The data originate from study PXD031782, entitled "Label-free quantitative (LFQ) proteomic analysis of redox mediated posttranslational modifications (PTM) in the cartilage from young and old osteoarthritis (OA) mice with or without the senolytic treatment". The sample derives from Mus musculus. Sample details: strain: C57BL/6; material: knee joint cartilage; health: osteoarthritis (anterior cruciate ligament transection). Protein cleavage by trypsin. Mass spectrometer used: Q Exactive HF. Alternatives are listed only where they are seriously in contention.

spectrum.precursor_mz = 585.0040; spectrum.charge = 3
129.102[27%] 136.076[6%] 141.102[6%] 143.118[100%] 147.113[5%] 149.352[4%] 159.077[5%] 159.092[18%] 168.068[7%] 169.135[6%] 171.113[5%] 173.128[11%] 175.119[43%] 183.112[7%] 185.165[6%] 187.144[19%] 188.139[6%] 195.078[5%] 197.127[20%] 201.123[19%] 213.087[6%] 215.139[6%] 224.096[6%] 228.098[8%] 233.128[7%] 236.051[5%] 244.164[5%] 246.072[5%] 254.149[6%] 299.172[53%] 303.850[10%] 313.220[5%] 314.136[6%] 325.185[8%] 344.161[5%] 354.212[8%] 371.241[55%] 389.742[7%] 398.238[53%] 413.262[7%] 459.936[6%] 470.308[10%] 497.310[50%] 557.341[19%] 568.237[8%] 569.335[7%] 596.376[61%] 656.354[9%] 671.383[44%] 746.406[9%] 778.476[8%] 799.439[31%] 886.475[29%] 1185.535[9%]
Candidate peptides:
  (cam)-IQVVVLSASGANSVPVR (confidence 0.90)
PTMs: carbamidomethylation on the N-terminus
Calculated mass: 1751.9894 Da
Precursor error: +0.4 ppm
Intensity explained: 71%
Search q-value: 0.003
Protein's organism: Mus musculus
Residues whose order the peaks leave open: L6-A8, G10-A11, P15-V16
Peak assignments:
129.102[27%] [unknown] 136.076[6%] [unknown] 141.102[6%] [unknown] 143.118[100%] [a1] 147.113[5%] [unknown] 149.352[4%] [unknown] 159.077[5%] [internal-SA] 159.092[18%] [unknown] 168.068[7%] [unknown] 169.135[6%] [internal-VP-CO] 171.113[5%] [b1] 173.128[11%] [internal-LS-CO] 175.119[43%] [y1] 183.112[7%] [internal-LS-H2O] 185.165[6%] [unknown] 187.144[19%] [unknown] 188.139[6%] [unknown] 195.078[5%] [unknown] 197.127[20%] [internal-VP] 201.123[19%] [internal-LS] 213.087[6%] [unknown] 215.139[6%] [unknown] 224.096[6%] [unknown] 228.098[8%] [unknown] 233.128[7%] [unknown] 236.051[5%] [unknown] 244.164[5%] [unknown] 246.072[5%] [unknown] 254.149[6%] [unknown] 299.172[53%] [b2] 303.850[10%] [unknown] 313.220[5%] [unknown] 314.136[6%] [unknown] 325.185[8%] [unknown] 344.161[5%] [unknown] 354.212[8%] [y3-NH3] 371.241[55%] [y3] 389.742[7%] [unknown] 398.238[53%] [b3] 413.262[7%] [unknown] 459.936[6%] [unknown] 470.308[10%] [y4] 497.310[50%] [b4] 557.341[19%] [y5] 568.237[8%] [unknown] 569.335[7%] [unknown] 596.376[61%] [b5] 656.354[9%] [unknown] 671.383[44%] [y6] 746.406[9%] [unknown] 778.476[8%] [b7-H2O] 799.439[31%] [y8] 886.475[29%] [y9] 1185.535[9%] [unknown]